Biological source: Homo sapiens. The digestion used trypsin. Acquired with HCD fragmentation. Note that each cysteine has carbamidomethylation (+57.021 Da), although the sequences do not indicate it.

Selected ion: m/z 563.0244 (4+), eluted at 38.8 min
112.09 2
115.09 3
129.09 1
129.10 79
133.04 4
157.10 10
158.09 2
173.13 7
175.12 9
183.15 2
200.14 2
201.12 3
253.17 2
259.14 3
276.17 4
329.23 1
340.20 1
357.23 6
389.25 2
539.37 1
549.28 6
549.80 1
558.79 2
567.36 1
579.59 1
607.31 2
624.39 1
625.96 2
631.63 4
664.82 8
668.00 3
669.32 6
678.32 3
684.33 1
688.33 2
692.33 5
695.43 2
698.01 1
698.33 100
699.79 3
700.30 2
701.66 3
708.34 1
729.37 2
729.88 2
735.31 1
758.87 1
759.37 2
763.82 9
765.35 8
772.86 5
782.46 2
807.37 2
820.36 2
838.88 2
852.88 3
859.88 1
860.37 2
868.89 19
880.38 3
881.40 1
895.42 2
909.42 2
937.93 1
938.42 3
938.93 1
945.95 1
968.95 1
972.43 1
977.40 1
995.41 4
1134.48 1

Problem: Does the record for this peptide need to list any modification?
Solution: Negative.

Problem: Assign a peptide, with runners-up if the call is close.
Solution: GVSLRPIGASCRDDSECITR, probability 0.99

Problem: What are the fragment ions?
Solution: imm. R-NH3 = 112.09; a2 = 129.10; imm. C(cam) = 133.04; b2 = 157.10; y1-NH3 = 158.09; SL-CO internal = 173.13; y1 = 175.12; SL internal = 201.12; y2-NH3 = 259.14; y2 = 276.17; SLR internal = 357.23; y3 = 389.25; y4 = 549.28; y15³⁺ = 579.59; y16³⁺ = 631.63; y17³⁺ = 669.32; y5 = 678.32; b19³⁺ = 692.33; y18³⁺ = 698.33; y11²⁺ = 699.79; y12²⁺ = 735.31; y13²⁺ = 763.82; y6 = 765.35; y14²⁺ = 820.36; y15-H2O²⁺ = 859.88; y15-NH3²⁺ = 860.37; y15²⁺ = 868.89; y7 = 880.38; y16-H2O²⁺ = 937.93; y16-NH3²⁺ = 938.42; y8-H2O = 977.40; y8 = 995.41; y9-NH3 = 1134.48